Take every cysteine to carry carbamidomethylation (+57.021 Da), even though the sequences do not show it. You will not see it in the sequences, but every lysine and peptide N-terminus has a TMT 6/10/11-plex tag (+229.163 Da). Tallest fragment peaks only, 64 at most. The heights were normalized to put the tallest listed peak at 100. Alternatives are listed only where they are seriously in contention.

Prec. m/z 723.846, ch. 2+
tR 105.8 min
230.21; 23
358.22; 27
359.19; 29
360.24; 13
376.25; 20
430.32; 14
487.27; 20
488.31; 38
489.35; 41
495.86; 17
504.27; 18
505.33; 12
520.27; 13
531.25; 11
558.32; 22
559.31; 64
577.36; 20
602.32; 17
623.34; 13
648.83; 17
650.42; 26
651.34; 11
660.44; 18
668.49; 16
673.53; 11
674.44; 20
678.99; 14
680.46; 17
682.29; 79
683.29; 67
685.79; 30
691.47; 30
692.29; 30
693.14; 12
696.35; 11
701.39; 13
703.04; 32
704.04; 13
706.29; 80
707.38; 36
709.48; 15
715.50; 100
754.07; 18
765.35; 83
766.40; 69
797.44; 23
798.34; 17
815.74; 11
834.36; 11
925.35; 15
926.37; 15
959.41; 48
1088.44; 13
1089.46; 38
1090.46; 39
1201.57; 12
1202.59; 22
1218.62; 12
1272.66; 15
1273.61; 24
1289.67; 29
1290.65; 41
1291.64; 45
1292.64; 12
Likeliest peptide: QYEDCYLAR (99%)
Share of listed intensity explained: 23% | Bond coverage: 8 of 8 | Measured neutral mass: 1445.677 Da | Cleavage: one end was not made by the enzyme
What each peak is:
  359.19 y3
  682.29 y5
  797.44 y6
  926.37 y7
  1089.46 y8
  358.22 b1
  650.42 b3
  765.35 b4
  925.35 b5
  1088.44 b6
  1201.57 b7
  1272.66 b8
  504.27 b2-NH3
  651.34 b3 isotope

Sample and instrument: Sampled organism(s): Rattus norvegicus. The sample: strain: Han Wistar (RjHan:WI); time: 12 weeks on diet; diet: CDAA and CSAA animals mixed in one TMT plex. The peptides result from digestion with trypsin. Instrument: Orbitrap Fusion Lumos (fragmentation by CID). Fragment m/z values are accurate only to about 0.5.